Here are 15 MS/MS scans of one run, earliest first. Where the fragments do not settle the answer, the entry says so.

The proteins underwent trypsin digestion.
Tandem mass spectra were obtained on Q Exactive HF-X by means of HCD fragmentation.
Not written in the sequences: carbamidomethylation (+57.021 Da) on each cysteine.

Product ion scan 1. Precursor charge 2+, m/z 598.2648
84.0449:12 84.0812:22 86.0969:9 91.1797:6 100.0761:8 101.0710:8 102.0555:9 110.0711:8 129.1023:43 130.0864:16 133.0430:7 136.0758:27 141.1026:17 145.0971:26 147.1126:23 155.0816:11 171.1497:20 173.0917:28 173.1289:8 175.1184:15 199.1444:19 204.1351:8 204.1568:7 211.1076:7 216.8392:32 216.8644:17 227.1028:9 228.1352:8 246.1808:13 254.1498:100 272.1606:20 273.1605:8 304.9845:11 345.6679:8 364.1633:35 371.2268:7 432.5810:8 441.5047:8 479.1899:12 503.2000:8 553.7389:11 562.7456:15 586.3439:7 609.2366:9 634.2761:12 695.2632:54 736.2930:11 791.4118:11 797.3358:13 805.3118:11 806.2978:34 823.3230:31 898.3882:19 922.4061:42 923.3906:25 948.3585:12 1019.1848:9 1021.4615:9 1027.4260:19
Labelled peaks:
- y1 +K, 147.1126
- y2 +G, 204.1351
- y3 +C, 364.1633
- y4 +D, 479.1899
- y6 +SE, 695.2632
- y8 +VE, 923.3906
- b2 +AT, 173.0917
- b3 +V, 272.1606
- b4 +V, 371.2268
- y1-H2O, 129.1023
- y1-NH3, 130.0864
- y7-H2O, 806.2978
- y10-NH3++, 553.7389
- b2-H2O, 155.0816
- b3-H2O, 254.1498
- a2, 145.0971
- imm. E-H2O, 84.0449
- imm. K-NH3, 84.0812
- imm. E, 102.0555
- imm. C(cam), 133.0430
Best hit: ATVVESEDCGK isolated at M+1
P(correct): 0.90

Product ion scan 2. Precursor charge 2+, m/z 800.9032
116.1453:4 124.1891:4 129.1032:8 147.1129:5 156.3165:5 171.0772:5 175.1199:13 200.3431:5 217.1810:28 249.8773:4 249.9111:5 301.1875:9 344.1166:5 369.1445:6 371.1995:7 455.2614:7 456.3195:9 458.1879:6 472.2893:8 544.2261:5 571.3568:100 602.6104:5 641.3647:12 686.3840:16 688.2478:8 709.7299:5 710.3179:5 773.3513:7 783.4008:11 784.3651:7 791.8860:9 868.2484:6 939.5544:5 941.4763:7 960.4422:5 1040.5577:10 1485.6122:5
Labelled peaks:
- y1 +K, 147.1129
- y3 +PG, 301.1875
- y6 +PDK, 641.3647
- y8 +YH, 941.4763
- y9 +V, 1040.5577
- b9, 960.4422
- y1-H2O, 129.1032
- p-H2O++, 791.8860
Best hit: DGTTSVVYHPDKPGK
P(correct): 0.90

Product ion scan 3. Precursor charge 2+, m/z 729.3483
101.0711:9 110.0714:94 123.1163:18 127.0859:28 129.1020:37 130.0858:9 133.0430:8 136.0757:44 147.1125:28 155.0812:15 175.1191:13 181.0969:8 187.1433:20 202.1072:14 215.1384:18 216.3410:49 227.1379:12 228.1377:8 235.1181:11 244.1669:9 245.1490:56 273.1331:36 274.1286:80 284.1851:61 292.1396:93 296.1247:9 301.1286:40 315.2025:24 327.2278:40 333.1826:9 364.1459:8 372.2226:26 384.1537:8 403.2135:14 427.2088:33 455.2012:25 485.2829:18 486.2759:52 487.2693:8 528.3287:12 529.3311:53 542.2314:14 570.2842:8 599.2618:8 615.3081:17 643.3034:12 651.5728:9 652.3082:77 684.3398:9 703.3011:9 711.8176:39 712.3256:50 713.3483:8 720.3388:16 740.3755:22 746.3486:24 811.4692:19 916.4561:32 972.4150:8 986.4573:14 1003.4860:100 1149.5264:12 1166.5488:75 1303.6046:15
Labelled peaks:
- y1 +K, 147.1125
- y3 +PA, 315.2025
- y4 +G, 372.2226
- y6 +EN, 615.3081
- y7 +M, 746.3486
- y9 +GI, 916.4561
- y10 +S, 1003.4860
- y11 +Y, 1166.5488
- y12 +H, 1303.6046
- y12++, 652.3082
- b2 +GP, 155.0812
- b3 +H, 292.1396
- b4 +Y, 455.2012
- b5 +S, 542.2314
- b6 +G, 599.2618
- b9 +IME, 972.4150
- y1-H2O, 129.1020
- y1-NH3, 130.0858
- y10-NH3, 986.4573
- y11-NH3, 1149.5264
- y12-H2O++, 643.3034
- b3-H2O, 274.1286
- a2, 127.0859
- a4, 427.2088
- p-H2O++, 720.3388
- internal PH, 235.1181
- internal HY-CO, 273.1331
- internal HY, 301.1286
- imm. H, 110.0714
- imm. Y, 136.0757
Best hit: GPHYSGIMENGPAK
P(correct): 0.99

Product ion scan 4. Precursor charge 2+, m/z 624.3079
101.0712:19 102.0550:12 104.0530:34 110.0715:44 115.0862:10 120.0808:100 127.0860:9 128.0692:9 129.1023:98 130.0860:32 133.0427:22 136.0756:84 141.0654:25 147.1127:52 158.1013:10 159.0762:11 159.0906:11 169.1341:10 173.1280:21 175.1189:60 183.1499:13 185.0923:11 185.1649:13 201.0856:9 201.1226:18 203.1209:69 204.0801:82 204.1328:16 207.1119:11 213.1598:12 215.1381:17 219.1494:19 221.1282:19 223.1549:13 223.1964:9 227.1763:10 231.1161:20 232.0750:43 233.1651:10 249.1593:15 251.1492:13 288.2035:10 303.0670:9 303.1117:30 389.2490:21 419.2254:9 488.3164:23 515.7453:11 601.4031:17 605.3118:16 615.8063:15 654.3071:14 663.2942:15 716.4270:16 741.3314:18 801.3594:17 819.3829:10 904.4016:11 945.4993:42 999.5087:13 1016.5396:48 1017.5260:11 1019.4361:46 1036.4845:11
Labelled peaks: none
Best hit: unknown

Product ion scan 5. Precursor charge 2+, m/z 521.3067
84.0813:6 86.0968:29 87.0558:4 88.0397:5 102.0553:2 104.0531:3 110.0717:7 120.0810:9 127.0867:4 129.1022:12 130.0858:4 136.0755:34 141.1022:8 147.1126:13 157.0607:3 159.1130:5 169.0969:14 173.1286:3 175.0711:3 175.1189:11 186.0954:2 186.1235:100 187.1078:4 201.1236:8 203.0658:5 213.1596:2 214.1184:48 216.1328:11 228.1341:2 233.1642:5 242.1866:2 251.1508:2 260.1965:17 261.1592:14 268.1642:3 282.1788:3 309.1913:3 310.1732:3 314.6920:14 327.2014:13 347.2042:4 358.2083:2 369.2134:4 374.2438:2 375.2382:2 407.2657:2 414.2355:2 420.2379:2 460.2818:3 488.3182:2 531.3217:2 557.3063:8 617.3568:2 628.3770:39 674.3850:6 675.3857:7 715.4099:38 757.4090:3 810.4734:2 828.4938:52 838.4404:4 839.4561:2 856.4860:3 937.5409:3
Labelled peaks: none
Best hit: none found

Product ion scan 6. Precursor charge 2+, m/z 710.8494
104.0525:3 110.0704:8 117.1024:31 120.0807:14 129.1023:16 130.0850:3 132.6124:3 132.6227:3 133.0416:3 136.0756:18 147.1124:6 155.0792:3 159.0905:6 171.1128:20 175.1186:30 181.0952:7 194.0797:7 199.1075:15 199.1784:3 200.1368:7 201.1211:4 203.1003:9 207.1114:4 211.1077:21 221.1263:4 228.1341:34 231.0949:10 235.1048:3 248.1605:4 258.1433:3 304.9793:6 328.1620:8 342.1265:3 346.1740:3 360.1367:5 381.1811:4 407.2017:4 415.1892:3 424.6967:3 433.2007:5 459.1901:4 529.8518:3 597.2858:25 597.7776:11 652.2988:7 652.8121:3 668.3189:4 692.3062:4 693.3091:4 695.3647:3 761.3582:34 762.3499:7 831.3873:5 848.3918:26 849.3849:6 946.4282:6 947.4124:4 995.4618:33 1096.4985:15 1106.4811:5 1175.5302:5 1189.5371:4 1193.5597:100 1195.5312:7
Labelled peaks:
- y1 +R, 175.1186
- y6, 761.3582
- y6++, 381.1811
- y7 +S, 848.3918
- y7++, 424.6967
- y8 +F, 995.4618
- y9 +T, 1096.4985
- y10 +P, 1193.5597
- y10++, 597.2858
- b2 +VQ, 228.1341
- y11-H2O++, 652.2988
- b2-NH3, 211.1077
- a2, 200.1368
- internal PT-CO, 171.1128
- internal PT-H2O, 181.0952
- internal PT, 199.1075
- internal PTF-H2O, 328.1620
- internal PTF, 346.1740
- imm. M, 104.0525
- imm. F, 120.0807
Best hit: VQPTFSPQE(+14.02)MSR
P(correct): 0.85

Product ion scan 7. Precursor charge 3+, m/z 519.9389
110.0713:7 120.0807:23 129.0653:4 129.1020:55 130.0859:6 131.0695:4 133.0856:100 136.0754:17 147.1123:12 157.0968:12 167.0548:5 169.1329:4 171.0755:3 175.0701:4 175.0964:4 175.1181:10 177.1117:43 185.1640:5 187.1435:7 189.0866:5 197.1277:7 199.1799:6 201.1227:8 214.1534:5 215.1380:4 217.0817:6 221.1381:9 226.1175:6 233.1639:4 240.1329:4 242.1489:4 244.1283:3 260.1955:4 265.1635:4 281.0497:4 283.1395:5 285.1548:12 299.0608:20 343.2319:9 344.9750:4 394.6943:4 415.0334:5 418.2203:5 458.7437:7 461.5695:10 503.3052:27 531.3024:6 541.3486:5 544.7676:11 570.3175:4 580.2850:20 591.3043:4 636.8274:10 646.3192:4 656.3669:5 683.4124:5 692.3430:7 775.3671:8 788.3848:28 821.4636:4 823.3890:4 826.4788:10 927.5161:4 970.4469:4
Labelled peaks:
- y1 +R, 175.1181
- y3 +GW, 418.2203
- y4 +L, 531.3024
- y6 +PC, 788.3848
- y6++, 394.6943
- y7++ +K, 458.7437
- y9++ +GD, 544.7676
- y10++ +A, 580.2850
- y11++ +L, 636.8274
- b2 +GV, 157.0968
- b3 +Q, 285.1548
- y12-NH3++, 692.3430
- a2, 129.1020
- internal LAG, 242.1489
Best hit: GVQLAGDKPCLGWR isolated at M+1
P(correct): 0.99

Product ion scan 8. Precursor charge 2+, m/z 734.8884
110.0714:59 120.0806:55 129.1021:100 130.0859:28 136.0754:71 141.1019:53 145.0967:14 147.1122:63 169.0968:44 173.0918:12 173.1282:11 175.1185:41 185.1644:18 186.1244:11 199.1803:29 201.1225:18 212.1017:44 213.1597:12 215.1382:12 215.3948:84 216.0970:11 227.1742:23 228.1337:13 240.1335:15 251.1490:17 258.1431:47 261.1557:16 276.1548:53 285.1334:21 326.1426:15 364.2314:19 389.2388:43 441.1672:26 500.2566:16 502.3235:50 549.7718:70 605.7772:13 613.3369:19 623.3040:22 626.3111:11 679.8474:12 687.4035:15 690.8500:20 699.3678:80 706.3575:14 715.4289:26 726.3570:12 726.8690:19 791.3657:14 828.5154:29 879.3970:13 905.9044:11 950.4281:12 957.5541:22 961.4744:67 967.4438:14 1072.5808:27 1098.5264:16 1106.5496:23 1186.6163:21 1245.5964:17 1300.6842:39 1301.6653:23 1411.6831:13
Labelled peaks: none
Best hit: unidentified

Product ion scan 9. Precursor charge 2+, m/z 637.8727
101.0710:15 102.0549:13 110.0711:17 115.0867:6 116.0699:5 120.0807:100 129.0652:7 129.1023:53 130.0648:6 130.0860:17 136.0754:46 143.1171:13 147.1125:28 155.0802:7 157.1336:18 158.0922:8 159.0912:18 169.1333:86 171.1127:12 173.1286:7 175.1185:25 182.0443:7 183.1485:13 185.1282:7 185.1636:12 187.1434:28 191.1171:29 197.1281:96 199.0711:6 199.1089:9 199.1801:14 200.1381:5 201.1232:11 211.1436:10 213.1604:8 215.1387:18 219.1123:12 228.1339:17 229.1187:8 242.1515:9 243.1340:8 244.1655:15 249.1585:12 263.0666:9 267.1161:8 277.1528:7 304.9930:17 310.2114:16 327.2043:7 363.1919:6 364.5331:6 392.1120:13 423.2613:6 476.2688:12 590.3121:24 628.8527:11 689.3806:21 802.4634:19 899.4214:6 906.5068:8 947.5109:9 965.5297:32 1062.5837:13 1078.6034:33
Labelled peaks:
- y1 +K, 147.1125
- y4 +LSE, 476.2688
- y5 +N, 590.3121
- y6 +V, 689.3806
- y7 +L, 802.4634
- y8 +Y, 965.5297
- y9 +I, 1078.6034
- b2 +PV, 197.1281
- b3 +I, 310.2114
- y1-H2O, 129.1023
- y1-NH3, 130.0860
- y8-H2O, 947.5109
- a2, 169.1333
- internal LVN, 327.2043
- imm. E, 102.0549
- imm. Y, 136.0754
Best hit: PVIYLVNLSEK
P(correct): 0.99

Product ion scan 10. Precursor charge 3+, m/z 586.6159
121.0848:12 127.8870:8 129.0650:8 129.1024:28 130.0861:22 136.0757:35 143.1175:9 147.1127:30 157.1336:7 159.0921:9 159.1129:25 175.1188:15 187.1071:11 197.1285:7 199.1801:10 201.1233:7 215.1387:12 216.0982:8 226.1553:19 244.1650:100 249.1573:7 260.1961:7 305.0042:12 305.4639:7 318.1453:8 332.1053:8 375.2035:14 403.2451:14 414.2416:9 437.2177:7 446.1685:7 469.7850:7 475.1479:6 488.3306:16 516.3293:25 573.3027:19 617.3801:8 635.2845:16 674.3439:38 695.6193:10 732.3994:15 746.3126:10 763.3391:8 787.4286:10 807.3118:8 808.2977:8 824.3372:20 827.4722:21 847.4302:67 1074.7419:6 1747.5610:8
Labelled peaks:
- y1 +K, 147.1127
- y2 +P, 244.1650
- y3 +M, 375.2035
- y5 +EM, 635.2845
- y5++, 318.1453
- y6 +Q, 763.3391
- b3 +RVF, 403.2451
- b4 +I, 516.3293
- b5 +T, 617.3801
- b6 +D, 732.3994
- b7 +D, 847.4302
- y1-H2O, 129.1024
- y1-NH3, 130.0861
- y2-H2O, 226.1553
- y6-NH3, 746.3126
- a4, 488.3306
- internal IT-H2O, 197.1285
- internal IT, 215.1387
- internal TDD, 332.1053
Best hit: RVFITDDFQEMMPK isolated at M+1
P(correct): 0.80
Also possible: RVFITDDFQ(+0.98)EMMPK (0.05)

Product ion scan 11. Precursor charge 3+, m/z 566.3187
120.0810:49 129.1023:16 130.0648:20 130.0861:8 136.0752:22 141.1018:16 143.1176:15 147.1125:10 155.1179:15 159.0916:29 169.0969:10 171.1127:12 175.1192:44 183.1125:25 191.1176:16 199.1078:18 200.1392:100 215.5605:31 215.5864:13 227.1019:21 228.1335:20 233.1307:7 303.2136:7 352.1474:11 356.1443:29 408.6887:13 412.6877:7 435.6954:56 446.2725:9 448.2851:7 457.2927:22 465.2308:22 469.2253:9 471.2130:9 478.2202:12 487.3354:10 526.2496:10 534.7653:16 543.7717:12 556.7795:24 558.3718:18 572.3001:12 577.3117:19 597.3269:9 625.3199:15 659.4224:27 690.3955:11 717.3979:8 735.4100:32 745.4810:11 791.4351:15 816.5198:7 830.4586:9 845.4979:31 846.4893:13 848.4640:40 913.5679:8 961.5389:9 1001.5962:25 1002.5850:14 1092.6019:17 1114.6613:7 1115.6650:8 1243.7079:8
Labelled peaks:
- y1 +K, 147.1125
- y4 +AVR(+14.02), 487.3354
- y5 +A, 558.3718
- y6 +T, 659.4224
- y7 +W, 845.4979
- y9 +GV, 1001.5962
- y10 +L, 1114.6613
- y11 +E, 1243.7079
- y13++ +PE, 735.4100
- b2 +NL, 228.1335
- y1-H2O, 129.1023
- y1-NH3, 130.0861
- a2, 200.1392
- internal PEE, 356.1443
- internal LPEE, 469.2253
- internal PEELG, 526.2496
- internal PEELGV, 625.3199
- imm. W, 159.0916
- y10 iso1, 1115.6650
Best hit: NLPEELGVWTAAVR(+14.02)K
P(correct): 0.55

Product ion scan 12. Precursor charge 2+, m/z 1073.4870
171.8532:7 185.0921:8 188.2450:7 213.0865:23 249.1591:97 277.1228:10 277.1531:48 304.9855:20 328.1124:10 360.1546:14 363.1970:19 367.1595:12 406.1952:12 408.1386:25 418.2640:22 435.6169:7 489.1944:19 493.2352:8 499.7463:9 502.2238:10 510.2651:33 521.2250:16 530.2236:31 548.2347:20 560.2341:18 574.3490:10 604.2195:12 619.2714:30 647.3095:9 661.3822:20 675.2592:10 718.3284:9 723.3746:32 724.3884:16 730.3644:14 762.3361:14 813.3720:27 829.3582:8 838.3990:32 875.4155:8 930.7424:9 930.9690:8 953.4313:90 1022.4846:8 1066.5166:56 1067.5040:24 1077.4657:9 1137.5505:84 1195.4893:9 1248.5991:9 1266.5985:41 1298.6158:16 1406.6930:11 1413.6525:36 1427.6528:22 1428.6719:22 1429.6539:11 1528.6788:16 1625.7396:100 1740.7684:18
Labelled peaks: none
Best hit: none found

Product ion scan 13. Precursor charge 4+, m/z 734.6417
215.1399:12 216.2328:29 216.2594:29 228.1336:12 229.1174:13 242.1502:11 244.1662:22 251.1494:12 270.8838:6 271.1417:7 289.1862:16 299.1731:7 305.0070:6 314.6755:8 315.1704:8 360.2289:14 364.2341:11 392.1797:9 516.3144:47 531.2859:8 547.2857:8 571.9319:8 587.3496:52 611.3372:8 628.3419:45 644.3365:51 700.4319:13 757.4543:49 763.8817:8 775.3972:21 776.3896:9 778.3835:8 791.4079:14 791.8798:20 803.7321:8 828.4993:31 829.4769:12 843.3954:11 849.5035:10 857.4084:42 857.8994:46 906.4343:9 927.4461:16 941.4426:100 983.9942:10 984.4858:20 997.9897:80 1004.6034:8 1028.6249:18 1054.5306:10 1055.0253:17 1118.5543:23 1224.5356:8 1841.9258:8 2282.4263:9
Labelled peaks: none
Best hit: no reliable match

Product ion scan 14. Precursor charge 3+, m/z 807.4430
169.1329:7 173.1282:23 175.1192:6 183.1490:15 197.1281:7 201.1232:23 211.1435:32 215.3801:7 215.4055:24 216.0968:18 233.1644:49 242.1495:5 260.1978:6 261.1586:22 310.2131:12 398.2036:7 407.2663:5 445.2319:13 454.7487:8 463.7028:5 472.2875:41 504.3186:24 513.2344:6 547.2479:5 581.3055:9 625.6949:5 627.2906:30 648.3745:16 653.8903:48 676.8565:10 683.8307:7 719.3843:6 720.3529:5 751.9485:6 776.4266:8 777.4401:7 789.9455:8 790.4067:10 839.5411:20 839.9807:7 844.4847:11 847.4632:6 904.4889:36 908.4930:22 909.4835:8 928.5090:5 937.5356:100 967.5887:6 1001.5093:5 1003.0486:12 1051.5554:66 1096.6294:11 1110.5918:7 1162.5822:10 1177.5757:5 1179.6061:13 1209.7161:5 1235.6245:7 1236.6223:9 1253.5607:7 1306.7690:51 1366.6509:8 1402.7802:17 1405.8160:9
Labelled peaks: none
Best hit: not identified

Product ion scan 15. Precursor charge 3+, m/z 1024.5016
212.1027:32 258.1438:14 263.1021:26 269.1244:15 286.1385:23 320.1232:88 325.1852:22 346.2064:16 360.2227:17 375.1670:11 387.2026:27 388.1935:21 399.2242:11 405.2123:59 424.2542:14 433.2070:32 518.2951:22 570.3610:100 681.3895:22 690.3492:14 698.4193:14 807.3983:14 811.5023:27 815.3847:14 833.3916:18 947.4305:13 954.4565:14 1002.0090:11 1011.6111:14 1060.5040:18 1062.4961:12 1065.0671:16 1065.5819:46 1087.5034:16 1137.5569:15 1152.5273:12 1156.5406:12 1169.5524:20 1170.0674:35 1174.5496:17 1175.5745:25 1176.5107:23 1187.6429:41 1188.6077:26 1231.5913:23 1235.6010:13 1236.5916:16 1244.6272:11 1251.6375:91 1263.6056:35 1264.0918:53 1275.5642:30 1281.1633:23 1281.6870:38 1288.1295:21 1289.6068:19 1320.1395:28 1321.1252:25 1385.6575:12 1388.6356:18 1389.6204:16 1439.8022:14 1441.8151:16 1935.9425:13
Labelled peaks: none
Best hit: no peptide assigned